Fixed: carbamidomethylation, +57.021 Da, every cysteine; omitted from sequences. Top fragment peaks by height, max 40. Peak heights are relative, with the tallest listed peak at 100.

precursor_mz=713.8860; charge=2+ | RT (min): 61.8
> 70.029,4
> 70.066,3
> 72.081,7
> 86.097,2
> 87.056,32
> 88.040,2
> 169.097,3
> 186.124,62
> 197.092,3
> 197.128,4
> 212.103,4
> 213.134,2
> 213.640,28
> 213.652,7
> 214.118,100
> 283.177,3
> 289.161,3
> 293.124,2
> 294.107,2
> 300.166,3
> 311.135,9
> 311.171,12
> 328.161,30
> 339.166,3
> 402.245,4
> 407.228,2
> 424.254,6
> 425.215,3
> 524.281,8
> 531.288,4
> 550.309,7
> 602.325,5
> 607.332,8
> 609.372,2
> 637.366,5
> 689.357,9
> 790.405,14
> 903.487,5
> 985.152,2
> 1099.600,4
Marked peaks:
- y2, 289.161
- y3, 402.245
- y4, 531.288
- y5, 602.325
- y6, 689.357
- y7, 790.405
- y8, 903.487
- y10, 1099.600
- y10²⁺, 550.309
- y11²⁺, 607.332
- b2, 214.118
- b3, 328.161
- b4, 425.215
- b5, 524.281
- b6, 637.366
- b2-NH3, 197.092
- b3-NH3, 311.135
- a1, 87.056
- a2, 186.124
- a3, 300.166
- a6, 609.372
- internal-PV, 197.128
- internal-NP, 212.103
- internal-VNP, 311.171
- internal-NPVI, 424.254
- immonium P, 70.066
- immonium V, 72.081
- immonium L/I, 86.097
Leading candidate: NVNPVITSAEINR [firm]
Calculated mass: 1425.7576 Da
Share of listed intensity explained: 85%
Bonds covered: 10 of 12
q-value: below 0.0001
Protein match: Heat shock 70kDa protein 4 (CNAG_06208, J9W2T4)
Location: 711-723
Organism: Cryptococcus neoformans

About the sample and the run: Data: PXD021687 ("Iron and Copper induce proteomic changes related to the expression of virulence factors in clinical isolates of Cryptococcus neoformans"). The sample analysed here came from Cryptococcus neoformans VNI. Cleavage enzyme: trypsin. The spectra were recorded on Q Exactive HF.